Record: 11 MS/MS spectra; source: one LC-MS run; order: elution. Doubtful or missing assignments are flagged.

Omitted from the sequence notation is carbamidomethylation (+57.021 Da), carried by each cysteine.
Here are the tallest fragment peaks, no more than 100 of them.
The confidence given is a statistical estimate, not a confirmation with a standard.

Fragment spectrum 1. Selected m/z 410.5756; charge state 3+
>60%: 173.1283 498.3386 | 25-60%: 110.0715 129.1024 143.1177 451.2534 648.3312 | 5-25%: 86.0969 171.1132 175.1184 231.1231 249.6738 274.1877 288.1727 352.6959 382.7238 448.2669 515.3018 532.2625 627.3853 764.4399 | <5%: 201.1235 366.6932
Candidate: TVKHHEPLIR (confident, 99%)
PTMs: none
Chemical formula: C55H92N18O14
Precursor mass error: +0.8 ppm
Matched intensity: 66%
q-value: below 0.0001
Organism: Pseudomonas putida
Residues the ladder does not order: T1-V2, P7-I9
Peaks accounted for:
m/z 175.1184: y1+
m/z 498.3386: y4+
m/z 249.6738: y4++
m/z 627.3853: y5+
m/z 764.4399: y6+
m/z 382.7238: y6++
m/z 451.2534: y7++
m/z 515.3018: y8++
m/z 201.1235: b2+
m/z 366.6932: b6++
m/z 448.2669: b4-H2O+
m/z 173.1283: a2+
m/z 532.2625: internal KHHE
m/z 86.0969: imm(L/I)
m/z 110.0715: imm(H)

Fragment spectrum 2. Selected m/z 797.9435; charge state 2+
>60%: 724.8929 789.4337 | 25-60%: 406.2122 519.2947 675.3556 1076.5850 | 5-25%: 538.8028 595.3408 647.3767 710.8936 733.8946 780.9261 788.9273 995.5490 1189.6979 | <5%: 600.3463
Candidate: SVSGRLPNHKLCVK (fairly confident, 90%)
PTMs: only the fixed ones
Chemical formula: C68H119N23O19S
Precursor mass error: -3.1 ppm
Matched intensity: 89%
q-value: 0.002
Organism: Pseudomonas putida
Residues the ladder does not order: S1-L6, P7-K10
Peaks accounted for:
m/z 406.2122: y3+
m/z 519.2947: y4+
m/z 995.5490: y8+
m/z 600.3463: b6+
m/z 1076.5850: b10+
m/z 538.8028: b10++
m/z 1189.6979: b11+
m/z 595.3408: b11++
m/z 675.3556: b12++
m/z 724.8929: b13++
m/z 788.9273: precursor-H2O++
m/z 789.4337: precursor-NH3++

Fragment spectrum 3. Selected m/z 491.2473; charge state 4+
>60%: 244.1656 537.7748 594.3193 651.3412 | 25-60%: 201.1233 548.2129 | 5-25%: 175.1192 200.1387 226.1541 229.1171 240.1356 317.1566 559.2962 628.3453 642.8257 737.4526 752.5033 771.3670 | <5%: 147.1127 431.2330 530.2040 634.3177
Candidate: CKDGSINLFRPDQNAAR (confident, 99%)
PTMs: only the fixed ones
Chemical formula: C81H132N28O27S
Precursor mass error: +3.2 ppm
Matched intensity: 65%
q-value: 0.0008
Organism: Pseudomonas putida
Residues the ladder does not order: C1-S5, F9-R10, P11-D12, N14-A16
Peaks accounted for:
m/z 175.1192: y1+
m/z 431.2330: y4+
m/z 559.2962: y5+
m/z 771.3670: y7+
m/z 537.7748: y9++
m/z 594.3193: y10++
m/z 651.3412: y11++
m/z 548.2129: b5+
m/z 642.8257: y11-NH3++
m/z 530.2040: b5-H2O+
m/z 201.1233: internal SI

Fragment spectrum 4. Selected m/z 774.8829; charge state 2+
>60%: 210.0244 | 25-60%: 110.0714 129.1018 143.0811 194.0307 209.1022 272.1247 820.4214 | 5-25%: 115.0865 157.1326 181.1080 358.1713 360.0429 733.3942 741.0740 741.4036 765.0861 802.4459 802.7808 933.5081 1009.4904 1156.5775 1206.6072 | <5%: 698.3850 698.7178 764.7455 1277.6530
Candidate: AAEAGSEISVCVVEK (fairly confident, 90%)
PTMs: only the fixed ones
Chemical formula: C64H109N17O25S
Precursor mass error: +0.7 ppm
Matched intensity: 33%
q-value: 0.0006
Organism: Pseudomonas putida
Residues the ladder does not order: G5-E7, V10-K15
Peaks accounted for:
m/z 733.3942: y6+
m/z 820.4214: y7+
m/z 933.5081: y8+
m/z 1206.6072: y11+
m/z 1277.6530: y12+
m/z 143.0811: b2+
m/z 272.1247: b3+
m/z 129.1018: y1-H2O+
m/z 115.0865: a2+

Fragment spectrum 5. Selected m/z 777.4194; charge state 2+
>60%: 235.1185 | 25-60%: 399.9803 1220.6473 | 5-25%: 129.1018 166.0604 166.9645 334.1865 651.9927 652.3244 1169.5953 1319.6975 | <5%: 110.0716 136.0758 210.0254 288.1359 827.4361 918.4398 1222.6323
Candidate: PHVPVTELSQYVGK (tentative, 60%); else anything else (tentative, 40%)
Peaks accounted for:
m/z 1220.6473: y11+
m/z 1319.6975: y12+
m/z 235.1185: b2+
m/z 334.1865: b3+
m/z 129.1018: y1-H2O+
m/z 110.0716: imm(H)
m/z 136.0758: imm(Y)

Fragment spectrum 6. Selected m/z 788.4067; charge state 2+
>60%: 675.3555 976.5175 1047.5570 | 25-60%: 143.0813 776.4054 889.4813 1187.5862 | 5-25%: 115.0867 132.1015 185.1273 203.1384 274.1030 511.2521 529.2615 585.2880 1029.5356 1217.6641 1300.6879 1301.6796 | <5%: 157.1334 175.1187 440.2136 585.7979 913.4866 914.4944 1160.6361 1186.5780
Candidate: AASEGLASLTPQQFR (confident, 99%)
PTMs: none
Chemical formula: C68H110N20O23
Precursor mass error: -4.1 ppm
Matched intensity: 75%
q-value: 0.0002
Organism: Pseudomonas putida
Residues the ladder does not order: S3-E4, P11-F14
Peaks accounted for:
m/z 175.1187: y1+
m/z 675.3555: y5+
m/z 776.4054: y6+
m/z 889.4813: y7+
m/z 976.5175: y8+
m/z 1047.5570: y9+
m/z 1160.6361: y10+
m/z 1217.6641: y11+
m/z 143.0813: b2+
m/z 529.2615: b6+
m/z 511.2521: b6-H2O+
m/z 115.0867: a2+
m/z 157.1334: internal LA-CO
m/z 185.1273: internal LA
m/z 274.1030: internal SEG

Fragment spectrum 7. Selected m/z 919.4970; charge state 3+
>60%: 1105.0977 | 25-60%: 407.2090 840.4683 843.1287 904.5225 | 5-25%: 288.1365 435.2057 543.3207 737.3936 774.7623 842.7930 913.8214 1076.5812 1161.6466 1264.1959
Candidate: VMGFIGGTADKPAPITDKEAEAILRR (fairly confident, 90%)
PTMs: none
Chemical formula: C121H202N34O37S
Precursor mass error: +0.0 ppm
Matched intensity: 94%
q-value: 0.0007
Organism: Pseudomonas putida
Residues the ladder does not order: V1-M2, G7-D10, P12-D17, K18-R26
Peaks accounted for:
m/z 543.3207: y9++
m/z 840.4683: y15++
m/z 904.5225: y16++
m/z 1076.5812: y20++
m/z 1105.0977: y21++
m/z 1161.6466: y22++
m/z 842.7930: y24+++
m/z 288.1365: b3+
m/z 435.2057: b4+
m/z 407.2090: a4+
m/z 913.8214: precursor-NH3+++
m/z 843.1287: y24+++ isotope

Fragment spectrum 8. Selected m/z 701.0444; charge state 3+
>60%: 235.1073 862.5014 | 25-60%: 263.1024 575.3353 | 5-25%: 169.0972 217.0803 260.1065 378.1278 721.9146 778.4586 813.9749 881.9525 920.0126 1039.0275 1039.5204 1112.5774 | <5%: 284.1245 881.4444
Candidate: DFDPALLDDKLLREEALK (fairly confident, 90%)
PTMs: none
Chemical formula: C94H153N23O31
Precursor mass error: +0.5 ppm
Matched intensity: 85%
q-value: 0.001
Organism: Pseudomonas putida
Residues the ladder does not order: D1-F2, L7-K18
Peaks accounted for:
m/z 721.9146: y12++
m/z 778.4586: y13++
m/z 813.9749: y14++
m/z 862.5014: y15++
m/z 575.3353: y15+++
m/z 920.0126: y16++
m/z 263.1024: b2+
m/z 378.1278: b3+
m/z 235.1073: a2+
m/z 169.0972: internal PA
m/z 284.1245: internal DPA

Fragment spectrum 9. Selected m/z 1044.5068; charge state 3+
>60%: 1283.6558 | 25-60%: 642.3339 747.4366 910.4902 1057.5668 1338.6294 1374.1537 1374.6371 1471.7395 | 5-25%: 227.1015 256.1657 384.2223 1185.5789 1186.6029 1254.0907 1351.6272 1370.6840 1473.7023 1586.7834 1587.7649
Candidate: ALAQAGLDYYNHNLDTSPEFYGSIITTR with an M+1 precursor (leaning, 65%); else ALAEAGLDYYNHNLDTSPEFYGSIITTR (doubtful, 20%)
Peaks accounted for, assuming the first:
m/z 747.4366: y7+
m/z 910.4902: y8+
m/z 1057.5668: y9+
m/z 1186.6029: y10+
m/z 1283.6558: y11+
m/z 642.3339: y11++
m/z 1370.6840: y12+
m/z 1471.7395: y13+
m/z 1586.7834: y14+
m/z 1338.6294: y23++
m/z 1374.1537: y24++
m/z 1473.7023: y26++
m/z 256.1657: b3+
m/z 384.2223: b4+
m/z 227.1015: internal PE

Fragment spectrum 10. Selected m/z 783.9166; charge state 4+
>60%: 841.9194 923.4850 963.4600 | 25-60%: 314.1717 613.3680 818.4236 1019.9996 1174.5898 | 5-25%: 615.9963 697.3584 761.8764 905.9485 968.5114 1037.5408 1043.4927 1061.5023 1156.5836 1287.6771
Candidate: MVAGTSHLYTLLPIIEAADVTGHEPAQVAK (fairly confident, 90%)
PTMs: none
Chemical formula: C140H226N36O43S
Precursor mass error: +1.5 ppm
Matched intensity: 61%
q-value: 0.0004
Organism: Pseudomonas putida
Residues the ladder does not order: M1-T10, P13-I14, A17-V20, T21-E24, P25-K30
Peaks accounted for:
m/z 613.3680: y6+
m/z 1037.5408: y10+
m/z 697.3584: y14++
m/z 761.8764: y15++
m/z 818.4236: y16++
m/z 923.4850: y18++
m/z 615.9963: y18+++
m/z 1061.5023: b10+
m/z 1174.5898: b11+
m/z 1287.6771: b12+
m/z 1043.4927: b10-H2O+
m/z 1156.5836: b11-H2O+
m/z 314.1717: internal IEA

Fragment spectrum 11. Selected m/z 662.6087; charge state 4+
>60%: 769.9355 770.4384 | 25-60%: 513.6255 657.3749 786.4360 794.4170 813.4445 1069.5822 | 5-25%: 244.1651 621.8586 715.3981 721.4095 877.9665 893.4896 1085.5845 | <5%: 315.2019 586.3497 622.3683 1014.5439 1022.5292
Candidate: SQSLHGLAVESPQASLELIRDALGR (fairly confident, 90%)
PTMs: none
Chemical formula: C113H191N35O38
Precursor mass error: -1.2 ppm
Matched intensity: 73%
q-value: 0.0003
Organism: Pseudomonas putida
Residues the ladder does not order: S1-A8, S15-R25
Peaks accounted for:
m/z 621.8586: y11++
m/z 657.3749: y12++
m/z 721.4095: y13++
m/z 769.9355: y14++
m/z 513.6255: y14+++
m/z 813.4445: y15++
m/z 877.9665: y16++
m/z 794.4170: b8+
m/z 893.4896: b9+
m/z 1022.5292: b10+
m/z 770.4384: y14++ isotope

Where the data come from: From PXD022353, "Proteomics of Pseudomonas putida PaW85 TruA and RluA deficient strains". Derived from Pseudomonas putida KT2440. Sample conditions: strain: PaW85 (KT2440 isogenic); material: whole cells; genotype: rluA deletion; medium: M9 glucose + casamino acids; time: mid-log phase. Cleavage enzyme: trypsin. The data come from LTQ Orbitrap XL.